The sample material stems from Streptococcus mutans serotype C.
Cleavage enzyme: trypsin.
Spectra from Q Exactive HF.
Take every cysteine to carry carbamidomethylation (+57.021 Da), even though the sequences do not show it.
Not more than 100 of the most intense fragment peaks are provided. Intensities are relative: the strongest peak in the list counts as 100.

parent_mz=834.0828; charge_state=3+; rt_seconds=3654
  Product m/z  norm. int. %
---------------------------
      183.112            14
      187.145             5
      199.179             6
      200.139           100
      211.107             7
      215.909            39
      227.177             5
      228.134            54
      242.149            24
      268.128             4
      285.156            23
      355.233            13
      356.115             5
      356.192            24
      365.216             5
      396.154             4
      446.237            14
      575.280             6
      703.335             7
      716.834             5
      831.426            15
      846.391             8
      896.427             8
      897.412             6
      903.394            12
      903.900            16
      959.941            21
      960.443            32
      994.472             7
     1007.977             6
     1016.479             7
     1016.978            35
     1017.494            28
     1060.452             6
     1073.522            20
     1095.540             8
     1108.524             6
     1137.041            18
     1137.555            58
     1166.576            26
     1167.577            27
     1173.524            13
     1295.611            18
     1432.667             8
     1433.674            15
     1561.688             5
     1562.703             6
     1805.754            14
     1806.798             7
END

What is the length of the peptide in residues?
Residue count: 22.

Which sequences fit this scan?
NIGAIIIDEEHEATYKQESSPR (secure, 99%)

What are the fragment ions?
internal II-CO (199.179), a2 (200.139), b2-NH3 (211.107), internal II (227.177), b2 (228.134), internal IGA (242.149), b3-NH3 (268.128), b3 (285.156), internal IGAI (355.233), b4 (356.192), y4 (446.237), y5 (575.280), y6 (703.335), y12++ (716.834), y7 (831.426), y15++ (903.394), y15++ M+1 (903.900), y16++ (959.941), y16++ M+1 (960.443), y17-NH3++ (1007.977), y17++ (1016.479), y9 (1095.540), y19++ (1108.524), y20++ (1137.041), y10 (1166.576), y10 M+1 (1167.577), y11 (1295.611), y12 (1432.667)

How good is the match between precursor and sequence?
Referenced to the computed m/z of 834.0820, the error is +1.0 ppm.

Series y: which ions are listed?
y4, y5, y6, y7, y9, y10, y11, y12, y15, y16, y17, y19 and y20.

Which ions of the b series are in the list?
b2, b3 and b4.

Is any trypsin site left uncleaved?
Total missed: 1 (after K16).